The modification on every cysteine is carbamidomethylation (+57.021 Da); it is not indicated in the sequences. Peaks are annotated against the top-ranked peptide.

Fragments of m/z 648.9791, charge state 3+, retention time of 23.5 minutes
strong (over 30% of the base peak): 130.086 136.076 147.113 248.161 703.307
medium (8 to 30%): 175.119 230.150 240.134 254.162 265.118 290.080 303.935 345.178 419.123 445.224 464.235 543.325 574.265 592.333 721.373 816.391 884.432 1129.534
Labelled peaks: 147.113 y1, 248.161 y2, 464.235 y4, 592.333 y5, 721.373 y6, 884.432 y7, 1129.534 y10, 445.224 b4, 574.265 b5, 703.307 b6, 816.391 b7, 130.086 y1-NH3, 230.150 y2-H2O, 345.178 y3-H2O, 265.118 int TY, 290.080 int CE, 419.123 int CEE, 136.076 imm(Y)
Candidate peptides:
- KGVCEEISGTYEKTDTK (prob. 0.99)
Elemental formula: C81H133N21O32S
Monoisotopic mass: 1943.9146 Da
Matched intensity: 85%
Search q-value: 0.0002
Protein: Protein AMBP (AMBP, A0A5F5PEG5)
Position in protein: 88-104
Taxon: Equus caballus
Neutral mass: 1943.915 Da
Residues the ladder does not order: K1-C4, S8-T10, T14-D15

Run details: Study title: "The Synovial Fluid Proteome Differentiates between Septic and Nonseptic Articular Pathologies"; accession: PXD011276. The sample material stems from Equus caballus. Recorded for this sample: material: synovial fluid; health: osteochondrosis; extract: ProteoMiner low-abundance protein enrichment, on-bead tryptic digest. The sample was digested using trypsin. The instrument was Q Exactive.